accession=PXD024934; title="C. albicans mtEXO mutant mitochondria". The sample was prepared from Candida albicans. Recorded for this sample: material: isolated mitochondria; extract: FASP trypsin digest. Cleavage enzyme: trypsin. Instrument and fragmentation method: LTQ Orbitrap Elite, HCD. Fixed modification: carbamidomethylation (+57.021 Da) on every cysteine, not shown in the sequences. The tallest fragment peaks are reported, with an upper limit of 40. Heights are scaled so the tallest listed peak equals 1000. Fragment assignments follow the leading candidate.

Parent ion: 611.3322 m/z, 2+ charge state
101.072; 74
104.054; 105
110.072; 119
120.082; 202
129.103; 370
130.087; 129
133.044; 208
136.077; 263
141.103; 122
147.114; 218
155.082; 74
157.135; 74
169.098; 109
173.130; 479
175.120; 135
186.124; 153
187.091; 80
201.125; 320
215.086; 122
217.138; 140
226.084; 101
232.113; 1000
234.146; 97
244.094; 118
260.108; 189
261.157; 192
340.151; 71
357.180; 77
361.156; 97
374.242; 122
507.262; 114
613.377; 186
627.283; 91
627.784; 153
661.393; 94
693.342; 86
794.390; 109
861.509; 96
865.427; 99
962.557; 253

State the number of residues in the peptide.
11 amino acid residues.

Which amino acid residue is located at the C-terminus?
The residue is lysine (K).

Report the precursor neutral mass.
1220.650 Da [(m/z − 1.00728) × 2].

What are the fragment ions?
| m/z | ion |
|---|---|
| 147.114 | y1 +K |
| 261.157 | y2 +N |
| 374.242 | y3 +I |
| 661.393 | y6 +SSI |
| 861.509 | y8 +SL |
| 962.557 | y9 +T |
| 260.108 | b2 +CV |
| 361.156 | b3 +T |
| 129.103 | y1-H2O |
| 130.087 | y1-NH3 |
| 133.044 | a1 |
| 232.113 | a2 |

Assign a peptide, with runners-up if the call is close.
CVTSLSSIINK, probability 0.99